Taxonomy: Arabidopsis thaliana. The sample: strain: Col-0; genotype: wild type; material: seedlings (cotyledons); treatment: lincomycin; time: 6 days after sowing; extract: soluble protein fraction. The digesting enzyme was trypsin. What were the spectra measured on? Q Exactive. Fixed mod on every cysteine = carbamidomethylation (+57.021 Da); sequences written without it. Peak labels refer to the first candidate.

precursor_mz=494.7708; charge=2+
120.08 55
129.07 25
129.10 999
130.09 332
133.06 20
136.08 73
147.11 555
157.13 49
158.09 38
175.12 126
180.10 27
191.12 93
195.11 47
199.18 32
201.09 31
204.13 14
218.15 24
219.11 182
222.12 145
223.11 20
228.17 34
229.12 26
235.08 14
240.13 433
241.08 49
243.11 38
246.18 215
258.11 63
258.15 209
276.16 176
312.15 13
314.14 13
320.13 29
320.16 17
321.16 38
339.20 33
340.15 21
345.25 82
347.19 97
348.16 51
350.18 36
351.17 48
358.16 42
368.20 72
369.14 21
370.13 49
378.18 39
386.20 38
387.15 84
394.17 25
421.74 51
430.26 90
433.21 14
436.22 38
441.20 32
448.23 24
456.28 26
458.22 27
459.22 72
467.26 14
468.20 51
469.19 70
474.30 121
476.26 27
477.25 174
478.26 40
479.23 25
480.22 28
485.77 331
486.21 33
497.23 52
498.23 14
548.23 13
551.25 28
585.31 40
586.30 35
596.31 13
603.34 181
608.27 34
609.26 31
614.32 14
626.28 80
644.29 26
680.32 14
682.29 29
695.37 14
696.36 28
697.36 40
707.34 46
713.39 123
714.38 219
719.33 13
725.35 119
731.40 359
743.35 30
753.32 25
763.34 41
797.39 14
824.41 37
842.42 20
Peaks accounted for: 147.11 (y1 +K) | 246.18 (y2 +V) | 345.25 (y3 +V) | 474.30 (y4 +E) | 603.34 (y5 +E) | 731.40 (y6 +Q) | 430.26 (y7^2 +K) | 258.15 (b2 +EK) | 386.20 (b3 +Q) | 644.29 (b5 +EE) | 743.35 (b6 +V) | 842.42 (b7 +V) | 129.10 (y1-H2O) | 130.09 (y1-NH3) | 228.17 (y2-H2O) | 456.28 (y4-H2O) | 586.30 (y5-NH3) | 713.39 (y6-H2O) | 714.38 (y6-NH3) | 421.74 (y7-NH3^2) | 240.13 (b2-H2O) | 368.20 (b3-H2O) | 497.23 (b4-H2O) | 626.28 (b5-H2O) | 725.35 (b6-H2O) | 824.41 (b7-H2O) | 485.77 (parent-H2O^2) | 229.12 (EV internal) | 258.11 (QE internal) | 340.15 (EEV-H2O internal) | 358.16 (EEV internal) | 369.14 (QEE-H2O internal) | 387.15 (QEE internal)
What it could be:
1) EKQEEVVK (confident)
PTMs: none
Precursor mass error: +3.4 ppm
Explained intensity: 64%
Observed mass: 987.527 Da